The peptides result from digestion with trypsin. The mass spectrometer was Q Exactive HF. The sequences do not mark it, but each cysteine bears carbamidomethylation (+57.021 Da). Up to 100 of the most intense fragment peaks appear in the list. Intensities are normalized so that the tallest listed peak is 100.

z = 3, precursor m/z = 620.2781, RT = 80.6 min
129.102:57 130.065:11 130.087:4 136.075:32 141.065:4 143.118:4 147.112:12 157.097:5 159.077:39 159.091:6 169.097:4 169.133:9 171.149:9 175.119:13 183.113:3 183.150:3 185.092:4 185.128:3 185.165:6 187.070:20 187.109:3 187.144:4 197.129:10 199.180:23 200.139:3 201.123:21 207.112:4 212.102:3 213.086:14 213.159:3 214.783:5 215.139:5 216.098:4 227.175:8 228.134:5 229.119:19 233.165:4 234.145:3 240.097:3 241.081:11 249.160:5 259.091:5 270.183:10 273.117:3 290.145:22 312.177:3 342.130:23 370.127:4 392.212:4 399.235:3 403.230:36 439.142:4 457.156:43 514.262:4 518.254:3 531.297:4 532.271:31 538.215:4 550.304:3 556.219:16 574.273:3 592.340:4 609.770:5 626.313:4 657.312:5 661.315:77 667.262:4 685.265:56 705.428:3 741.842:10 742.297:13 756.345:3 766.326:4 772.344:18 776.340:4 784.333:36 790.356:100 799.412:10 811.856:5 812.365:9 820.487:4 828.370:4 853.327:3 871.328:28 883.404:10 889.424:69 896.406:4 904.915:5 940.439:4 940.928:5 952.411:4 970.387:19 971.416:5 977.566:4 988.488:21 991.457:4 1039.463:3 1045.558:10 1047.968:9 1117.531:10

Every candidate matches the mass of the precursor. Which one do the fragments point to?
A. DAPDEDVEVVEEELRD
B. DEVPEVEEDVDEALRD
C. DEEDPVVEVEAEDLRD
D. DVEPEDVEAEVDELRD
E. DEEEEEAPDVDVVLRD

A
The b and y ion matches total 12 for A, 2 for B, 5 for C, 5 for D and 2 for E.

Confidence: secure, 99%
Assignments: 159.08 [a2]; 169.10 [AP internal]; 185.09 [PD-CO internal]; 187.07 [b2]; 201.12 [VE-CO internal]; 213.09 [PD internal]; 229.12 [VE internal]; 241.08 [EE-H2O internal]; 259.09 [EE internal]; 273.12 [y2-NH3]; 290.15 [y2]; 342.13 [PDE internal]; 399.24 [ELR internal]; 403.23 [y3]; 457.16 [PDED internal]; 514.26 [y4-H2O]; 532.27 [y4]; 657.31 [y11-H2O^2+]; 661.32 [y5]; 685.27 [PDEDVE internal]; 742.30 [b7]; 772.34 [y6-H2O]; 790.36 [y6]; 828.37 [y14-NH3^2+]; 853.33 [b8-H2O]; 871.33 [b8]; 889.42 [y7]; 970.39 [b9]; 988.49 [y8]; 1117.53 [y9]